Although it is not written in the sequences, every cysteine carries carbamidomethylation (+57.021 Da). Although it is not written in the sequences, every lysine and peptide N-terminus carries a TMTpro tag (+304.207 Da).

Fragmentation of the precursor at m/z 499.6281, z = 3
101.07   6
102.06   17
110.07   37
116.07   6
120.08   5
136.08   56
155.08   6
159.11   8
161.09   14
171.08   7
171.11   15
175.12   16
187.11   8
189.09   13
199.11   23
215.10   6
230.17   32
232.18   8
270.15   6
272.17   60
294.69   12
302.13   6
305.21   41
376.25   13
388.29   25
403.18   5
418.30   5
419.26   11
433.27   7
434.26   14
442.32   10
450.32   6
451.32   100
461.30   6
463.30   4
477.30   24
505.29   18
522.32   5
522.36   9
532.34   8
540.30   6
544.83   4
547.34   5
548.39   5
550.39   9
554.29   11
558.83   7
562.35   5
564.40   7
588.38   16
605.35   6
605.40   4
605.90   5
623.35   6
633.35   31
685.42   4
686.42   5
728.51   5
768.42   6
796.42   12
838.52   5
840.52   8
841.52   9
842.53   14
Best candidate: AEQYLHK
Conf.: high, 98%
Modified residues: only the fixed ones
Molecular formula: C56[13C]14H111N13[15N]4O18
Theoretical neutral mass: 1495.8644 Da
Mass error: -1.3 ppm
Cleavages seen: 6 of 6
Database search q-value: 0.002
Annotation: 101.07 (imm. Q) | 102.06 (imm. E) | 110.07 (imm. H) | 136.08 (imm. Y) | 294.69 (y2++) | 305.21 (intact tag) | 376.25 (b1) | 451.32 (y1) | 477.30 (a2) | 505.29 (b2) | 588.38 (y2) | 633.35 (b3) | 768.42 (a4) | 796.42 (b4)

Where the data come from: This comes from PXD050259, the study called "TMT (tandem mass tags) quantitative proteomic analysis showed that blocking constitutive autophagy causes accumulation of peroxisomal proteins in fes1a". Derived from Arabidopsis thaliana. Experimental condition: material: seedlings; medium: MS solid medium. Cleavage enzyme: trypsin. Mass spectrometer Q Exactive HF, fragmentation HCD.